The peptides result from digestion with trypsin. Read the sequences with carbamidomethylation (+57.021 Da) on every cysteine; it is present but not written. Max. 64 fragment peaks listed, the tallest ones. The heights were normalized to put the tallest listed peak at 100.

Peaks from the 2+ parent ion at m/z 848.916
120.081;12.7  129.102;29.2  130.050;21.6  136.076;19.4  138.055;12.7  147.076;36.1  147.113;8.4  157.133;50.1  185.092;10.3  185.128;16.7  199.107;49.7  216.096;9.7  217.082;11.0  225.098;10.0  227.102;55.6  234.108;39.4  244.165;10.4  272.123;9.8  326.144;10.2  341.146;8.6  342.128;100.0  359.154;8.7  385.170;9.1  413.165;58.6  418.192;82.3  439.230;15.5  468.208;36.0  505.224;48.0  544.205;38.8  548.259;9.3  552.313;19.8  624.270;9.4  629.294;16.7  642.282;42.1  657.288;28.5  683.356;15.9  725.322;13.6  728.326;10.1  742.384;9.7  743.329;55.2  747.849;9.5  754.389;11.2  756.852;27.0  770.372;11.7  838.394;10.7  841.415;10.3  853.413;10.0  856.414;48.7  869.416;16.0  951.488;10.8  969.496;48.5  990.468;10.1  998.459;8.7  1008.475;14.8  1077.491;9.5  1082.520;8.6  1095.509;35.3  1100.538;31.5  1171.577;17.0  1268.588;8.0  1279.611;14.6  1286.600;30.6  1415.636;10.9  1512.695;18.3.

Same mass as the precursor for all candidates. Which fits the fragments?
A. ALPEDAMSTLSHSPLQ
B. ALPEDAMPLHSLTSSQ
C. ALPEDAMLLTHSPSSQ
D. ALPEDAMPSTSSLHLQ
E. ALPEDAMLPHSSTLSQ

Answer: C
Matched ions (b and y): 10 for A, 11 for B, 17 for C, 10 for D and 13 for E.

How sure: confident, 99%
Peak labels: 130.05 = y1-NH3 | 147.08 = y1 | 157.13 = a2 | 185.09 = internal SP | 185.13 = b2 | 199.11 = internal PE-CO | 216.10 = y2-H2O | 217.08 = y2-NH3 | 225.10 = internal HS | 227.10 = internal PE | 234.11 = y2 | 272.12 = internal SPS | 326.14 = internal THS | 342.13 = internal PED | 359.15 = internal SPSS | 413.17 = internal PEDA | 418.19 = y4 | 439.23 = internal LTHS | 505.22 = y5 | 544.21 = internal PEDAM | 624.27 = y6-H2O | 642.28 = y6 | 657.29 = internal PEDAML | 725.32 = y7-H2O | 728.33 = b7 | 743.33 = y7 | 747.85 = y14-H2O²⁺ | 756.85 = y14²⁺ | 841.42 = b8 | 856.41 = y8 | 951.49 = y9-H2O | 969.50 = y9 | 1082.52 = y10-H2O | 1100.54 = y10 | 1171.58 = y11 | 1268.59 = y12-H2O | 1286.60 = y12 | 1415.64 = y13 | 1512.70 = y14